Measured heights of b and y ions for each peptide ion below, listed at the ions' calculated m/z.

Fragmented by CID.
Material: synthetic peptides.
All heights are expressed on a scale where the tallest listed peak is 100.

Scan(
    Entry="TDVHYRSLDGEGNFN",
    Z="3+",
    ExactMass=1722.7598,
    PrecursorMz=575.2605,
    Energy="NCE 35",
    mz=np.array([217.0819, 227.1082, 280.1292, 308.6399, 316.1503, 386.6905, 394.1721, 430.2065, 451.1936, 453.2092, 486.7485, 544.2620, 554.7545, 580.2361, 616.2725, 636.2862, 637.2576, 637.2940, 665.8047, 704.8157, 722.8262, 752.2845, 754.3499, 772.3737, 796.3604, 811.8633, 859.4057, 865.3687, 952.4007, 972.4897, 1087.5167, 1144.5382, 1273.5808, 1330.6022]),
    y=np.array([1, 1, 5, 1, 1, 1, 1, 1, 1, 1, 2, 3, 4, 1, 1, 1, 9, 9, 3, 1, 37, 1, 2, 1, 100, 1, 1, 1, 1, 1, 1, 1, 1, 1]),
    label=["b2", "b4^2", "y2", "b5^2", "b3", "b6^2", "y3", "b7^2", "y4", "b4", "b8^2", "b9^2", "y10^2", "y5", "b5", "y11^2", "y6", "b11^2", "b12^2", "y12^2", "b13^2", "y7", "y13^2", "b6", "b14^2", "y14^2", "b7", "y8", "y9", "b8", "b9", "b10", "b11", "b12"]
)

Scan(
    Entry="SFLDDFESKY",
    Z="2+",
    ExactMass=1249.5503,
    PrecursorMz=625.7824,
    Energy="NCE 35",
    mz=np.array([182.0812, 235.1077, 310.1761, 337.1632, 348.1918, 397.2082, 452.1902, 463.2187, 508.7322, 526.2507, 535.2455, 578.2457, 582.2664, 673.3192, 725.3141, 788.3461, 854.3567, 903.3730, 941.3887, 1016.4571, 1069.4836, 1163.5255]),
    y=np.array([12, 41, 13, 1, 18, 26, 1, 14, 18, 22, 26, 13, 6, 14, 14, 25, 29, 72, 23, 100, 82, 1]),
    label=["y1", "b2", "y2", "y5^2", "b3", "y3", "y7^2", "b4", "y8^2", "y4", "b9^2", "b5", "y9^2", "y5", "b6", "y6", "b7", "y7", "b8", "y8", "b9", "y9"]
)

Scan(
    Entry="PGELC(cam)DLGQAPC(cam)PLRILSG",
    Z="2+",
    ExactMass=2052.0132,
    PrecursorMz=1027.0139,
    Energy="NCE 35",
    mz=np.array([389.2395, 397.2082, 542.3026, 545.3406, 557.2388, 606.3319, 658.4246, 672.2657, 691.3846, 748.8981, 755.4774, 785.3498, 828.9135, 832.8978, 842.3713, 885.4555, 889.4398, 915.5081, 945.9819, 970.4299, 978.4875, 989.4979, 1012.5608, 1041.4669, 1083.5979, 1138.5198, 1211.6565, 1268.6780, 1298.5504, 1381.7621, 1395.6031, 1496.7889, 1508.6873, 1656.8196, 1664.7883, 1769.9037, 1777.8724, 1890.9564, 1898.9463, 1955.9678]),
    y=np.array([5, 12, 2, 15, 10, 1, 2, 55, 3, 3, 39, 14, 3, 56, 9, 7, 58, 10, 90, 30, 2, 40, 100, 19, 58, 2, 13, 58, 14, 55, 2, 18, 8, 12, 1, 4, 1, 1, 1, 1]),
    label=["y4", "b4", "y10^2", "y5", "b5", "y11^2", "y6", "b6", "y13^2", "y14^2", "y7", "b7", "y15^2", "b15^2", "b8", "y16^2", "b16^2", "y8", "b17^2", "b9", "y18^2", "b18^2", "y9", "b10", "y10", "b11", "y11", "y12", "b12", "y13", "b13", "y14", "b14", "y15", "b15", "y16", "b16", "b17", "y17", "y18"]
)

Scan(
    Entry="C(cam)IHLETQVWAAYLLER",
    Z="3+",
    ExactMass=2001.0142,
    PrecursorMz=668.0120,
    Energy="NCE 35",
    mz=np.array([206.0941, 209.1264, 274.1220, 304.1616, 327.1574, 347.2001, 377.6812, 411.1809, 417.2456, 418.2372, 441.7105, 491.2448, 511.2769, 524.2650, 530.3297, 560.8111, 584.2844, 619.8030, 624.8404, 653.3076, 655.3215, 675.3643, 693.3930, 736.8532, 739.8856, 764.4301, 793.3952, 796.4276, 835.4672, 849.9373, 882.4138, 914.4586, 921.4991, 981.4822, 1021.5466, 1120.6150, 1167.5615, 1472.6991]),
    y=np.array([1, 4, 4, 27, 8, 1, 3, 7, 46, 9, 14, 27, 20, 20, 31, 10, 39, 79, 15, 41, 61, 11, 39, 44, 12, 44, 53, 2, 40, 100, 16, 27, 6, 23, 21, 4, 3, 2]),
    label=["b3^2", "y3^2", "b2", "y2", "b5^2", "y5^2", "b6^2", "b3", "y3", "y7^2", "b7^2", "b8^2", "y8^2", "b4", "y4", "y9^2", "b9^2", "b10^2", "y10^2", "b5", "b11^2", "y11^2", "y5", "b12^2", "y12^2", "y6", "b13^2", "y13^2", "y7", "b14^2", "b7", "b15^2", "y15^2", "b8", "y8", "y9", "b9", "b12"]
)

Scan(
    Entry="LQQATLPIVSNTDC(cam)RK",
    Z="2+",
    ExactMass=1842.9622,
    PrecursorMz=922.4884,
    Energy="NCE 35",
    mz=np.array([303.2139, 370.2085, 441.2456, 463.2446, 490.2349, 542.2933, 578.2715, 595.3033, 651.8453, 655.3774, 679.3192, 702.3692, 737.8878, 752.4301, 793.3621, 801.9171, 849.4356, 865.5142, 865.9464, 880.3942, 964.5826, 979.4626, 1051.6146, 1092.5466, 1165.6576, 1189.5994, 1266.7052, 1302.6835, 1381.7322, 1403.7311, 1474.7682, 1541.7628, 1602.8268, 1697.8639]),
    y=np.array([1, 2, 2, 8, 3, 2, 2, 2, 1, 6, 2, 2, 4, 2, 13, 9, 2, 3, 3, 17, 1, 11, 1, 2, 1, 100, 1, 12, 4, 10, 5, 1, 3, 2]),
    label=["y2", "b3", "b4", "y3", "y8^2", "b5", "y4", "y10^2", "y11^2", "b6", "y5", "y12^2", "y13^2", "b7", "y6", "y14^2", "b15^2", "b8", "y15^2", "y7", "b9", "y8", "b10", "y9", "b11", "y10", "b12", "y11", "b13", "y12", "y13", "b14", "y14", "b15"]
)

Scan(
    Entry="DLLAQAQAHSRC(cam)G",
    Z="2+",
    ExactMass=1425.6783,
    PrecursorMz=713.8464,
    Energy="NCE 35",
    mz=np.array([229.1183, 236.0699, 342.2024, 344.1532, 392.1711, 408.1825, 413.2395, 479.2031, 518.2645, 541.2980, 543.2489, 596.3151, 599.7909, 612.3351, 616.2620, 656.3329, 676.3304, 687.2991, 740.3937, 811.4308, 815.3577, 886.3948, 948.4897, 1014.4534, 1035.5217, 1085.4905, 1191.6229, 1198.5746]),
    y=np.array([7, 2, 14, 4, 9, 5, 14, 32, 10, 18, 31, 35, 57, 25, 31, 67, 100, 46, 3, 12, 21, 25, 18, 19, 6, 15, 2, 2]),
    label=["b2", "y2", "b3", "y6^2", "y3", "y7^2", "b4", "y4", "b10^2", "b5", "y10^2", "b11^2", "y11^2", "b6", "y5", "y12^2", "b12^2", "y6", "b7", "b8", "y7", "y8", "b9", "y9", "b10", "y10", "b11", "y11"]
)